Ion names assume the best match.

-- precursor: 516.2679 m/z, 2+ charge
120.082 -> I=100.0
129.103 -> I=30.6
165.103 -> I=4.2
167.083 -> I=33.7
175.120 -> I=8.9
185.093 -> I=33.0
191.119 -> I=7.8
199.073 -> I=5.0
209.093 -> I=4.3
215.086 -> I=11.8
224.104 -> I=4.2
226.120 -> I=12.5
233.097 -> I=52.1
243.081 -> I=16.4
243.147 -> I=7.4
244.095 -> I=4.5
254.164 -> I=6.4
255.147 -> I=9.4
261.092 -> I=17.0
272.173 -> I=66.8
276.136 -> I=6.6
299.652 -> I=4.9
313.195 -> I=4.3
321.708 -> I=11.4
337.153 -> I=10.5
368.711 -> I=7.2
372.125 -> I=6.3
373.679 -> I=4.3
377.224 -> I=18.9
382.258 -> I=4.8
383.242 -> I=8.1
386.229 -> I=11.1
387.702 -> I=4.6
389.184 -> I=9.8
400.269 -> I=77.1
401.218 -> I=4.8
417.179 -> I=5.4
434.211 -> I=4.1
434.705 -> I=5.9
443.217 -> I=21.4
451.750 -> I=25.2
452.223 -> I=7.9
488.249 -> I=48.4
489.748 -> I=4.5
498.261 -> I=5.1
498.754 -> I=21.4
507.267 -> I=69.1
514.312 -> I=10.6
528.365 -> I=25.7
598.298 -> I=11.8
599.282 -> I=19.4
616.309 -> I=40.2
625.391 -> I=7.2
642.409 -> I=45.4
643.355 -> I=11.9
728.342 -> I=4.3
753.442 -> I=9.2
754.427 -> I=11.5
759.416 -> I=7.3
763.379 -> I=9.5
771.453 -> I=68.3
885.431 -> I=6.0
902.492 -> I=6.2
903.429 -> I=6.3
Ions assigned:
- y3 +PRK, 400.269
- y4 +K, 528.365
- y5 +N, 642.409
- y5^2+, 321.708
- y6 +E, 771.453
- y6^2+, 386.229
- y7 +M, 902.492
- y7^2+, 451.750
- b2 +EM, 261.092
- b7, 885.431
- b7^2+, 443.217
- y1-H2O, 129.103
- y3-H2O, 382.258
- y3-NH3, 383.242
- y5-NH3^2+, 313.195
- y6-H2O, 753.442
- y6-NH3, 754.427
- y6-H2O^2+, 377.224
- b2-H2O, 243.081
- b3-H2O, 372.125
- b7-H2O^2+, 434.211
- b7-NH3^2+, 434.705
- a2, 233.097
- parent-H2O^2+, 507.267
- int NK, 243.147
- int EN, 244.095
- int PR, 254.164
Likeliest peptide: EMENKPRK, probability 0.99
Modified residues: none; Theoretical neutral mass: 1030.5230 Da; Mass error: -1.7 ppm; Share of listed intensity explained: 50%; Bond coverage: 6 of 7; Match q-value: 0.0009; Termini: one end was not made by the enzyme

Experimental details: Digestion of the proteins employed trypsin. Setup: Orbitrap Exploris 480, HCD.